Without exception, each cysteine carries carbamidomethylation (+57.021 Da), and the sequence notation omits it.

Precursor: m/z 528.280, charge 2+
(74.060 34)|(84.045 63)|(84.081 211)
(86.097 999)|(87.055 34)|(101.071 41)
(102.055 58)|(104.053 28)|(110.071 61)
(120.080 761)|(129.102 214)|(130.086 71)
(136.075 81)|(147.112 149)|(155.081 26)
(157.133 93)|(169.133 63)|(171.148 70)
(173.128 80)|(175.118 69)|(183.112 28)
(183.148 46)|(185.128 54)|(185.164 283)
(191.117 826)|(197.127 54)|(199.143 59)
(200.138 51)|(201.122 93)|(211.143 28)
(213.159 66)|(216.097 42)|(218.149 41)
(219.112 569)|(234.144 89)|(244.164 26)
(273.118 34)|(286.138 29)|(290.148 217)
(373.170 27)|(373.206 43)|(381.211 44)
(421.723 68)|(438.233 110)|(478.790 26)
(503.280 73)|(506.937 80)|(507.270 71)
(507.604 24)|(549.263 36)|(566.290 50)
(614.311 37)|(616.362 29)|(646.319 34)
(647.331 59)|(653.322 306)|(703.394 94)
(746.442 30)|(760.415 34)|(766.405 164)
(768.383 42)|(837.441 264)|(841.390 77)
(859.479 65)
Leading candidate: AFALSQGFSK (99%)
PTMs: none | Theoretical neutral mass: 1054.5447 Da | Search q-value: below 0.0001 | Organism: Sparus aurata | Order taken from the database: A1-F2
Labelled peaks:
L/I immonium 86.097
a2 191.117
F immonium 120.080
b2 219.112
y6 653.322
y8 837.441
b3 290.148
y1-H2O 129.102
K-NH3 immonium 84.081
y7 766.405
y1 147.112
y4 438.233
int. LS 201.122
int. AL-CO 157.133
y2 234.144
int. LS-CO 173.128
y1-NH3 130.086
Q-NH3 immonium 84.045
int. AL 185.128
y5 566.290
y3 381.211
int. SQ 216.097
Q immonium 101.071
y5-NH3 549.263
int. SQG 273.118
int. LS-H2O 183.112

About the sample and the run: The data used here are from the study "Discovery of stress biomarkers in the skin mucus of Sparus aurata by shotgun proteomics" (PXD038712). Origin (species): Sparus aurata. The sample: material: skin mucus; treatment: hypoxia. Proteins were subjected to digestion with trypsin. The data come from Q Exactive.